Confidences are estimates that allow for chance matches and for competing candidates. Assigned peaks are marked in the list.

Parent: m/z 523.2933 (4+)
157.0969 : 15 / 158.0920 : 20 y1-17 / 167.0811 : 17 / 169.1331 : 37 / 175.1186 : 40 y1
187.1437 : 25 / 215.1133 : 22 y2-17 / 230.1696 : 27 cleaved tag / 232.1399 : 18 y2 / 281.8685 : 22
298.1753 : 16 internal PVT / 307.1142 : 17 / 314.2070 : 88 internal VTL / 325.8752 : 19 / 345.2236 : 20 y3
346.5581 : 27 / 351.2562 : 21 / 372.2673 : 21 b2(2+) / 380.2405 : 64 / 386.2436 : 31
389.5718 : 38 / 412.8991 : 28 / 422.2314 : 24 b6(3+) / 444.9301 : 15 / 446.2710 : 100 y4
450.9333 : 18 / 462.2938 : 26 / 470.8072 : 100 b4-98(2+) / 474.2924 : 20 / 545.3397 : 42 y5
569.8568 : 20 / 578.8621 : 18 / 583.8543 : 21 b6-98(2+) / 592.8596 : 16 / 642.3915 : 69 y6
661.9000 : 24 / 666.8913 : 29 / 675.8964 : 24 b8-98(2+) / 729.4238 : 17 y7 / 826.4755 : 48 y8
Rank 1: [+229.1629]-K[+229.1629]RQS[+79.9663]PEPSPVTLGR (0.99)
Mods: a TMT 6/10/11-plex tag on the N-terminus, a TMT 6/10/11-plex tag on K1 and phosphorylation on S4
Formula: C82[13C]8H155N24[15N]2O28P
Error: -0.5 ppm
Explained intensity: 57%
Bond coverage: 9 of 13
Taxon: Homo sapiens
Measured neutral mass: 2089.144 Da

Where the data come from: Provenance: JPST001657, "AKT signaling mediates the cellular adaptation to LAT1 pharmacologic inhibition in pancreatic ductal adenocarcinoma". The sample comes from Homo sapiens. Peptides were generated by digestion with trypsin. These spectra were measured on Q Exactive.